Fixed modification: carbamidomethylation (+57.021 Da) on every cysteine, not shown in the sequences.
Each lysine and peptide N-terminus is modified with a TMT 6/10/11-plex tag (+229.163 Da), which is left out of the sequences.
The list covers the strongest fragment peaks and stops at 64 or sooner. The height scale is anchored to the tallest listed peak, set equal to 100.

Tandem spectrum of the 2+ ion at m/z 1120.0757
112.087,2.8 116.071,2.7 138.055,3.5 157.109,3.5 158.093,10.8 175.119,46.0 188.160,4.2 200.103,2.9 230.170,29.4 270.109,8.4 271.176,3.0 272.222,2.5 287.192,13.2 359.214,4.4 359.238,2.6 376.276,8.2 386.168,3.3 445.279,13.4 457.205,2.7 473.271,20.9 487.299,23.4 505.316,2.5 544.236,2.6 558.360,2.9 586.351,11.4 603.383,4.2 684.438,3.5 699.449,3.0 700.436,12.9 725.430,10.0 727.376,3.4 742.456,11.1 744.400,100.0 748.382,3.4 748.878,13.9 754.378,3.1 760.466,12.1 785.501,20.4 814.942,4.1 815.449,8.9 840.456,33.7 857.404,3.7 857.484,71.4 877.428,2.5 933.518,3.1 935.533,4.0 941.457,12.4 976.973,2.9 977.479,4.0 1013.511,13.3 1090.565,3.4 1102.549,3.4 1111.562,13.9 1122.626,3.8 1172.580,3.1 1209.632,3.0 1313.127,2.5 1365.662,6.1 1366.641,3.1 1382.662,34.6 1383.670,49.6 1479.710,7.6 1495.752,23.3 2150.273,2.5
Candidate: GWLRDPNASPGDAGEQAIR
Conf.: firm, 99%
Modifications: only the fixed ones
Calculated monoisotopic mass: 2238.1344 Da
Precursor mass error: +1.1 ppm
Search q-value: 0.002
Protein match: Vinculin (Vcl, Q64727)
Location: 282-300
Protein's organism: Mus musculus
Annotated peaks:
112.087,2.8 [imm(R-NH3)] 116.071,2.7 [?] 138.055,3.5 [?] 157.109,3.5 [y(1)-H2O] 158.093,10.8 [y(1)-NH3] 175.119,46.0 [y(1)] 188.160,4.2 [?] 200.103,2.9 [internal QA] 230.170,29.4 [intact tag] 270.109,8.4 [internal PGD] 271.176,3.0 [y(2)-NH3] 272.222,2.5 [?] 287.192,13.2 [b(1)] 359.214,4.4 [?] 359.238,2.6 [y(3)] 376.276,8.2 [?] 386.168,3.3 [internal AGEQ] 445.279,13.4 [a(2)] 457.205,2.7 [?] 473.271,20.9 [b(2)] 487.299,23.4 [y(4)] 505.316,2.5 [?] 544.236,2.6 [?] 558.360,2.9 [a(3)] 586.351,11.4 [b(3)] 603.383,4.2 [?] 684.438,3.5 [?] 699.449,3.0 [?] 700.436,12.9 [?] 725.430,10.0 [b(4)-NH3] 727.376,3.4 [y(7)-NH3] 742.456,11.1 [b(4)] 744.400,100.0 [y(7)] 748.382,3.4 [b(12)^2] 748.878,13.9 [?] 754.378,3.1 [?] 760.466,12.1 [?] 785.501,20.4 [?] 814.942,4.1 [?] 815.449,8.9 [?] 840.456,33.7 [b(5)-NH3] 857.404,3.7 [?] 857.484,71.4 [b(5)] 877.428,2.5 [?] 933.518,3.1 [?] 935.533,4.0 [?] 941.457,12.4 [?] 976.973,2.9 [?] 977.479,4.0 [?] 1013.511,13.3 [?] 1090.565,3.4 [?] 1102.549,3.4 [?] 1111.562,13.9 [prec-NH3^2] 1122.626,3.8 [?] 1172.580,3.1 [?] 1209.632,3.0 [b(9)-NH3] 1313.127,2.5 [?] 1365.662,6.1 [?] 1366.641,3.1 [?] 1382.662,34.6 [y(14)] 1383.670,49.6 [y(14) iso1] 1479.710,7.6 [?] 1495.752,23.3 [b(12)] 2150.273,2.5 [?]

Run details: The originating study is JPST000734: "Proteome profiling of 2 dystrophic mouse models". Source species: Mus musculus. Recorded for this sample: strain: C57BL/6 background; material: tibialis anterior muscle; health: mixed: healthy and Duchenne muscular dystrophy models; multiplexed genotypes: wild type, mdx, mdx52 (3 mice each); fraction: IEF fraction 45. The protease here was trypsin. The peptide ions were fragmented by HCD; the mass spectrometer was Q Exactive.